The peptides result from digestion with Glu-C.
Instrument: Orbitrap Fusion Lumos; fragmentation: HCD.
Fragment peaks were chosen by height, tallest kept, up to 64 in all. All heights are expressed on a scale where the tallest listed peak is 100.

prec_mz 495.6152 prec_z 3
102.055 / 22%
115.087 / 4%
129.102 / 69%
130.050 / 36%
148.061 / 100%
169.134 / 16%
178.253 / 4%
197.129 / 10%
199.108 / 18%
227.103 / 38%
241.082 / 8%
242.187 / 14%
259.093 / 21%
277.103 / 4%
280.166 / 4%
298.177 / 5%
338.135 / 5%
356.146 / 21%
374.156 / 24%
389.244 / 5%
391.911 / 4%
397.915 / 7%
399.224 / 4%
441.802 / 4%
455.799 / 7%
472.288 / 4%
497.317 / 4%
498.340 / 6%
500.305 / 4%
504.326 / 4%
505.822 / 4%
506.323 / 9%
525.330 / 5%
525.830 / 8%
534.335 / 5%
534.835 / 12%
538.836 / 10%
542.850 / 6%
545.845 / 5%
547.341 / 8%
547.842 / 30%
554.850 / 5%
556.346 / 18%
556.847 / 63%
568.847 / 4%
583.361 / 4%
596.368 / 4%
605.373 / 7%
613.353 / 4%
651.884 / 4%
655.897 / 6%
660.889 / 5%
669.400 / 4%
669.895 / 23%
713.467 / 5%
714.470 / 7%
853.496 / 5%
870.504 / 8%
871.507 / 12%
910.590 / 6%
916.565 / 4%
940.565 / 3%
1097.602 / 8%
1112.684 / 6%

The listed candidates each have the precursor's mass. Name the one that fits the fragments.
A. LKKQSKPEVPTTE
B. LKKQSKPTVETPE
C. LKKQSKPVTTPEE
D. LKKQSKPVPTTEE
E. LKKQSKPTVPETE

C (LKKQSKPVTTPEE).

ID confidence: 99%
Explained peaks: [(148.061, "y1"), (277.103, "y2"), (374.156, "y3"), (242.187, "b2"), (498.340, "b4"), (713.467, "b6"), (505.822, "b9^2"), (556.346, "b10^2"), (669.400, "b12^2"), (130.050, "y1-18"), (259.093, "y2-18"), (356.146, "y3-18"), (547.341, "b10-18^2"), (280.166, "internal PVT-18"), (298.177, "internal PVT"), (399.224, "internal PVTT"), (472.288, "internal KKQS"), (102.055, "imm E")]